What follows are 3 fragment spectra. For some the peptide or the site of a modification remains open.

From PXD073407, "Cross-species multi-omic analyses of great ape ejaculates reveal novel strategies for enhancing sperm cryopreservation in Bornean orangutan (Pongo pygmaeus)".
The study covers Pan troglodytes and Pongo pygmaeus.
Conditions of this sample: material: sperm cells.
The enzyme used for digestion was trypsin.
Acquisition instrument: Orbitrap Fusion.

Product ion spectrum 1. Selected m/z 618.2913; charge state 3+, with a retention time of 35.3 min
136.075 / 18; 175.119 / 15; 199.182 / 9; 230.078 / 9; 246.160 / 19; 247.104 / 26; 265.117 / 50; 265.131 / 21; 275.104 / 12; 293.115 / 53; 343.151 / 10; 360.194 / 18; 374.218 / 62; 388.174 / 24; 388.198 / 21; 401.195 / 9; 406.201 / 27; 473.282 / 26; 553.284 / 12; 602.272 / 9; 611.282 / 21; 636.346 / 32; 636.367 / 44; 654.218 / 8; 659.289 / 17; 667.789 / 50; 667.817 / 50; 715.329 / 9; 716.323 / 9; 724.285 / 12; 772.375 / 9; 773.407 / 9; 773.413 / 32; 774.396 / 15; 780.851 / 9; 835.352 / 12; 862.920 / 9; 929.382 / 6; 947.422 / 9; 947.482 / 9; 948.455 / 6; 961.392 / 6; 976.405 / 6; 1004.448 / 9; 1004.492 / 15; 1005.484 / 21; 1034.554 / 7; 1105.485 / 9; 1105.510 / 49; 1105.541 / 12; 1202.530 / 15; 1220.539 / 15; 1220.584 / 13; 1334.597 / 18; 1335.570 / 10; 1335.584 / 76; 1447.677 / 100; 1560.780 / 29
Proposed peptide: EYILNDTGC[+71.0371]HYVGAAR (confidence 75%); something unlisted (confidence 25%)
Peak identities: 175.119 -> y1 +R, 246.160 -> y2 +A, 374.218 -> y4 +GA, 473.282 -> y5 +V, 636.346 -> y6 +Y, 773.407 -> y7 +H, 1004.492 -> y9 +GC[+71.0371], 1105.510 -> y10 +T, 1220.539 -> y11 +D, 1334.597 -> y12 +N, 667.789 -> y12^2+, 1447.677 -> y13 +L, 1560.780 -> y14 +I, 293.115 -> b2 +EY, 406.201 -> b3 +I, 1202.530 -> y11-H2O, 602.272 -> y11-NH3^2+, 659.289 -> y12-NH3^2+, 715.329 -> y13-H2O^2+, 772.375 -> y14-NH3^2+, 275.104 -> b2-H2O, 265.117 -> a2, 230.078 -> int ND, 136.075 -> imm(Y)

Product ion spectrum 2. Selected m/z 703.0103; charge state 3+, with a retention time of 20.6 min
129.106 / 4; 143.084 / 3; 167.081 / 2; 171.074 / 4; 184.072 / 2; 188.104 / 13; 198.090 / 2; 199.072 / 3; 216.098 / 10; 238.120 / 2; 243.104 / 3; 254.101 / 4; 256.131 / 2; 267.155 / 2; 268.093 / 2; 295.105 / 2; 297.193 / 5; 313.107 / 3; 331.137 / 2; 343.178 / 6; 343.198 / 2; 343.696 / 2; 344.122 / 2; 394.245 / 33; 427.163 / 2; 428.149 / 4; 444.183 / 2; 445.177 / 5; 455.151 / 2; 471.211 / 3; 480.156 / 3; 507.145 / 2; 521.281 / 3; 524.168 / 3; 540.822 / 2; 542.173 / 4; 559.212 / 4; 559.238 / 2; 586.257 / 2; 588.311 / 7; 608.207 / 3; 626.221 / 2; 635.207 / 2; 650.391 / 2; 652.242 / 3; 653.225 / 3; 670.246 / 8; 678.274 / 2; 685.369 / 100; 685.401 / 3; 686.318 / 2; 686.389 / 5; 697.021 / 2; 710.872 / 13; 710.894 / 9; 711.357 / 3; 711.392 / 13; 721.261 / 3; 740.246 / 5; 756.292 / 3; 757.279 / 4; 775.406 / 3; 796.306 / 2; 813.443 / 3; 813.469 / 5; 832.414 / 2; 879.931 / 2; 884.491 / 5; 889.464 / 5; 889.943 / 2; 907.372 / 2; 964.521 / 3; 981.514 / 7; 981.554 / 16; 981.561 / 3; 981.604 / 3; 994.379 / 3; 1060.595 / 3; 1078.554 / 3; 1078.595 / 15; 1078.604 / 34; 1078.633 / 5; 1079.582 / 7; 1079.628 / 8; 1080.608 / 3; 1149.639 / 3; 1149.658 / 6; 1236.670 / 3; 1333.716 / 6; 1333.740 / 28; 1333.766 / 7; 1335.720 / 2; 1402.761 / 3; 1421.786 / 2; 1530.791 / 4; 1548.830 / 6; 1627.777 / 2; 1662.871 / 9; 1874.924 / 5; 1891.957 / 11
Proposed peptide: NTNNN[+0.9840]QSPSAPPAKPPSTQR (confidence 75%); NTNN[+0.9840]NQSPSAPPAKPPSTQR (confidence 10%); NTN[+0.9840]NNQSPSAPPAKPPSTQR (confidence 5%)
The site of the modification is ambiguous.
Peak identities (best match): 588.311 -> y5, 685.369 -> y6 +P, 343.178 -> y6^2+, 813.469 -> y7 +K, 884.491 -> y8 +A, 981.554 -> y9 +P, 1078.604 -> y10 +P, 1149.639 -> y11 +A, 1236.670 -> y12 +S, 1333.716 -> y13 +P, 710.872 -> y14^2+ +S, 1548.830 -> y15 +Q, 832.414 -> y16^2+ +N[+0.9840], 1891.957 -> y18 +NN, 216.098 -> b2 +NT, 444.183 -> b4 +NN, 559.212 -> b5 +N[+0.9840], 964.521 -> y9-NH3, 1060.595 -> y10-H2O, 1402.761 -> y14-H2O, 1530.791 -> y15-H2O, 1874.924 -> y18-NH3, 198.090 -> b2-H2O, 199.072 -> b2-NH3, 427.163 -> b4-NH3, 670.246 -> b6-NH3, 756.292 -> b7-H2O, 757.279 -> b7-NH3, 188.104 -> a2, 238.120 -> int PSA-H2O, 256.131 -> int PSA, 297.193 -> int PAK, 344.122 -> int NNN[+0.9840], 394.245 -> int PPAK

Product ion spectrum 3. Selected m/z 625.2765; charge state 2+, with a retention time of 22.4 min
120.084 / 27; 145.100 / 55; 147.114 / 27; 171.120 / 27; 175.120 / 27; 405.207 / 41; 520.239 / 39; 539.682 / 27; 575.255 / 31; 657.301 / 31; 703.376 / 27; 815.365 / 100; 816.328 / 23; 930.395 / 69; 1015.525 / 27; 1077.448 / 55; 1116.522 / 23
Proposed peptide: TAFDSAHDTER (confidence 99%)
Peak identities: 175.120 -> y1 +R, 405.207 -> y3 +TE, 520.239 -> y4 +D, 657.301 -> y5 +H, 815.365 -> y7 +SA, 930.395 -> y8 +D, 1077.448 -> y9 +F, 575.255 -> b6-H2O, 145.100 -> a2